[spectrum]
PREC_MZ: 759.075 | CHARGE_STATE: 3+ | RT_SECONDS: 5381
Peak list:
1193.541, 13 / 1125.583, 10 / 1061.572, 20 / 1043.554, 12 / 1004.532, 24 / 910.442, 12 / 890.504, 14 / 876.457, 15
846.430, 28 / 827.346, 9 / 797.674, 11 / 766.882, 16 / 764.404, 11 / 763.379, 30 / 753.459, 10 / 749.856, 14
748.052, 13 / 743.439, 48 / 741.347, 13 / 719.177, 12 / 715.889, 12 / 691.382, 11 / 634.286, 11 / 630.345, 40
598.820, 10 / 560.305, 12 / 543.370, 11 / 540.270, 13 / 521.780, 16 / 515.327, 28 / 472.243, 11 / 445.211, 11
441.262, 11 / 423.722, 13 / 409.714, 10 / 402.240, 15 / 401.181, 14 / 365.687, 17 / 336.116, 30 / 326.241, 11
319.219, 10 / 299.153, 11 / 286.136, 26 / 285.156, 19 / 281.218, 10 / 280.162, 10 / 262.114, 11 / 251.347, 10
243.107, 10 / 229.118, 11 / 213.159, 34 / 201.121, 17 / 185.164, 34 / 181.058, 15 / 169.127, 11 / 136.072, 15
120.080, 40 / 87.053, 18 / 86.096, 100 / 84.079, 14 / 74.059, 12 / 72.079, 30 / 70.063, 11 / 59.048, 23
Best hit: IVLDGYNAPVTAGNFIDLVQR (prob. 99%)
Mods: none | Chemical formula: C103H163N27O31 | Matched intensity: 55% | Cleavages seen: 11 of 20 | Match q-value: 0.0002 | Order taken from the database: I1-V2, G5-A8, P9-A12, V19-R21
Peak identities:
  70.06 P immonium
  72.08 V immonium
  74.06 T immonium
  86.10 L/I immonium
  120.08 F immonium
  136.07 Y immonium
  185.16 a2
  201.12 int. VT
  213.16 b2
  229.12 int. LD
  243.11 int. AGN
  286.14 int. LDG
  326.24 b3
  336.12 int. DGY
  402.24 y3
  441.26 b4
  515.33 y4
  630.35 y5
  743.44 y6
  846.43 b8
  890.50 y7
  1004.53 y8
  1043.55 y9-H2O
  1061.57 y9
  1125.58 b11-H2O

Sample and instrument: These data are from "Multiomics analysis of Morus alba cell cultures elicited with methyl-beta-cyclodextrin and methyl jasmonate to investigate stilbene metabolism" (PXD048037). The sample was prepared from Morus alba. Sample conditions: material: suspension culture cells; extract: total protein, phenol extraction, tryptic digest. Enzymatic digestion was performed using trypsin. The mass spectrometer used was 6550 iFunnel Q-TOF LC/MS, with CID as the fragmentation method.